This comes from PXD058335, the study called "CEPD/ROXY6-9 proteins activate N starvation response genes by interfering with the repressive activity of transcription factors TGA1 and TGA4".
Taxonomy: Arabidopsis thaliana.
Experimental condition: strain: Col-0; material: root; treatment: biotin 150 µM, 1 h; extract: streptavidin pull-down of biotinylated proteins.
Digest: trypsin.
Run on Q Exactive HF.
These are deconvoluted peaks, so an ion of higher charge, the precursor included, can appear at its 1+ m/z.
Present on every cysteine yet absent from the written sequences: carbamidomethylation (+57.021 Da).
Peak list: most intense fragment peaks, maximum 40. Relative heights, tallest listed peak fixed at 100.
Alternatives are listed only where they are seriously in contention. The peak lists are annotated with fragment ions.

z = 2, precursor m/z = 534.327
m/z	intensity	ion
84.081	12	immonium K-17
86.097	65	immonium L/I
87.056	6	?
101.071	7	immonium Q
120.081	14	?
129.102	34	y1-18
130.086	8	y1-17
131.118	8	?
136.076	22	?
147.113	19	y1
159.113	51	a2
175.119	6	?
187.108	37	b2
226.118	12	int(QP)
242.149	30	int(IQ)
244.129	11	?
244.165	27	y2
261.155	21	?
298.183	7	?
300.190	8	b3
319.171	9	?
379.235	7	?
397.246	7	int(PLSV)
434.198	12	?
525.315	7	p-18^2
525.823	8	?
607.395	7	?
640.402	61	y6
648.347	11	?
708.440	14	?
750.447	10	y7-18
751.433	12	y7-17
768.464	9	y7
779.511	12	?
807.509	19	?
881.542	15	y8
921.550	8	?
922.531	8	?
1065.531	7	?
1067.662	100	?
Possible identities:
1) SVIQPLSVPK, firm
Matched intensity: 58%
Bond coverage: 5 of 9
Neutral mass: 1066.639 Da
Stretches of unproven order: S1-V2, P5-V8